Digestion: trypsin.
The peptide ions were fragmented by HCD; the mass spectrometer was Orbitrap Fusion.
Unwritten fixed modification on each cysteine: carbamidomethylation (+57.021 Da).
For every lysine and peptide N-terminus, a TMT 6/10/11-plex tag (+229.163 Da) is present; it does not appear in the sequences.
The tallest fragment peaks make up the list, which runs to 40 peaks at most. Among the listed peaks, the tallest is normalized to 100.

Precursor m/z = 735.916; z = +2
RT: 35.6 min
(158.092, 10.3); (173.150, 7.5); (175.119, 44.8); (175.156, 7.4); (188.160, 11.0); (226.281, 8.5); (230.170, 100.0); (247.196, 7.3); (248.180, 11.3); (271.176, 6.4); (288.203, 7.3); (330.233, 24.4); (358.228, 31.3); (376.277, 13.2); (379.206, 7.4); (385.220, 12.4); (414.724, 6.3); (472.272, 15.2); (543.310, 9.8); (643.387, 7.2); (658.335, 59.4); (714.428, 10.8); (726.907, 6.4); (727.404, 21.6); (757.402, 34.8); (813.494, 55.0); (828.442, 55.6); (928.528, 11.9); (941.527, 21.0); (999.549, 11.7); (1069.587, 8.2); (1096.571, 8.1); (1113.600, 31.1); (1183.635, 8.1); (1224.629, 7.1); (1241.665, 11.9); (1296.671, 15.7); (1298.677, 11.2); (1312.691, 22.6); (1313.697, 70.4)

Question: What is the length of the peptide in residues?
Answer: Its length is 11 residues.

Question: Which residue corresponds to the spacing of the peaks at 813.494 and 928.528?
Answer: The distance between the peaks is 115.034, which fits the residue mass of aspartate (D), 115.027.

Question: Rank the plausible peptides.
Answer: QNADVALQNLR (very strong, 99%)

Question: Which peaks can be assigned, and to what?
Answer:
| m/z | ion |
|---|---|
| 158.092 | y1-NH3 |
| 175.119 | y1 |
| 230.170 | intact tag |
| 271.176 | y2-NH3 |
| 288.203 | y2 |
| 330.233 | a1 |
| 358.228 | b1 |
| 385.220 | y3-NH3 |
| 472.272 | b2 |
| 543.310 | b3 |
| 643.387 | y5 |
| 658.335 | b4 |
| 714.428 | y6 |
| 726.907 | precursor-H2O²⁺ |
| 727.404 | precursor-NH3²⁺ |
| 757.402 | b5 |
| 813.494 | y7 |
| 828.442 | b6 |
| 928.528 | y8 |
| 941.527 | b7 |
| 999.549 | y9 |
| 1069.587 | b8 |
| 1096.571 | y10-NH3 |
| 1113.600 | y10 |
| 1183.635 | b9 |

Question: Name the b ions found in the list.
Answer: b1, b2, b3, b4, b5, b6, b7, b8 and b9.

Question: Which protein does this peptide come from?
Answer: Endosome-associated-trafficking regulator 1 (ENTR1, Q96C92), residues 382 to 392.